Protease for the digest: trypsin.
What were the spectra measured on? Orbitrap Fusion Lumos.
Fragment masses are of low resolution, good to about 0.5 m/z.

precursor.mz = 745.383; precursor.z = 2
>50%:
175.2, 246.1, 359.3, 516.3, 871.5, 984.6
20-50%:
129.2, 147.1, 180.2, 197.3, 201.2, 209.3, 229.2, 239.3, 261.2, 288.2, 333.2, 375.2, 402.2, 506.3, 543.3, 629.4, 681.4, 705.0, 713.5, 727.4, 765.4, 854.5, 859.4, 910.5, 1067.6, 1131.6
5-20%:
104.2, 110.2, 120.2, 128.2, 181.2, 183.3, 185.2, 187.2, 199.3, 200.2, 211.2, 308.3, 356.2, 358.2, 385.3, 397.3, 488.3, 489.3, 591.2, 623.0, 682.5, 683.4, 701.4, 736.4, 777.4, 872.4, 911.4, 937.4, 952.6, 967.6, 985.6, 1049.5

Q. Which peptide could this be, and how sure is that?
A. MNLM(ox)LQNLNNIR [confident]

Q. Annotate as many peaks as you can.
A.
- y8, 984.6
- y7, 871.5
- b2, 246.1
- b3, 359.3
- y1, 175.2
- y4, 516.3
- y5, 629.4
- y9, 1131.6
- b4, 506.3
- b2-NH3, 229.2
- y2, 288.2
- y3, 402.2
- y7-NH3, 854.5
- y7 M+1, 872.4
- y8 M+1, 985.6
- b4-NH3, 489.3
- parent-H2O²⁺, 736.4
- y8-NH3, 967.6
- y10²⁺, 623.0

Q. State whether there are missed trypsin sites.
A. Count: 0.